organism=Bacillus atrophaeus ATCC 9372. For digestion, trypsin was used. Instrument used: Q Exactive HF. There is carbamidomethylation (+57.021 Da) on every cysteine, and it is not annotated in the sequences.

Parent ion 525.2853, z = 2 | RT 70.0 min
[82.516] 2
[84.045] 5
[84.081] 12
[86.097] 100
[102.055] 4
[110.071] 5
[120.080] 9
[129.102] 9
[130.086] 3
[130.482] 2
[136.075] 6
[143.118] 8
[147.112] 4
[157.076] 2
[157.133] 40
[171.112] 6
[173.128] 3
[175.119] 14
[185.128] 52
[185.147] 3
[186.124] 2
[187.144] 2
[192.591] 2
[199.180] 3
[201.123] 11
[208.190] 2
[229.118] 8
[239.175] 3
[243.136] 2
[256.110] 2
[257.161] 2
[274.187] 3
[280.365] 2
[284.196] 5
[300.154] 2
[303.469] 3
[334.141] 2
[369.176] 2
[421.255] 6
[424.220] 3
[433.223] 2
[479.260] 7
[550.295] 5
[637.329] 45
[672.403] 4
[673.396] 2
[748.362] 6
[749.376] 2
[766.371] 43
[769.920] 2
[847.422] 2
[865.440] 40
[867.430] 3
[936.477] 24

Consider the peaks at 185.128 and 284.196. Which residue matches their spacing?
The spacing comes out at 99.068. That corresponds to valine (V), residue mass 99.068.

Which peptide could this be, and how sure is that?
IAVESEFVR
Chance of being right: 0.99

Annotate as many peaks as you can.
84.05 is imm(E-H2O), 86.10 is imm(L/I), 102.06 is imm(E), 120.08 is imm(F), 143.12 is internal-AV-CO, 157.13 is a2, 171.11 is internal-AV, 175.12 is y1, 185.13 is b2, 201.12 is internal-VE-CO, 229.12 is internal-VE, 257.16 is y2-NH3, 274.19 is y2, 284.20 is b3, 300.15 is internal-AVE, 421.26 is y3, 424.22 is y7-H2O 2+, 433.22 is y7 2+, 550.30 is y4, 637.33 is y5, 748.36 is y6-H2O, 766.37 is y6, 847.42 is y7-H2O, 865.44 is y7, 936.48 is y8

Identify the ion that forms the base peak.
The signal at m/z 86.097 corresponds to imm(L/I), namely the immonium ion of leucine or isoleucine.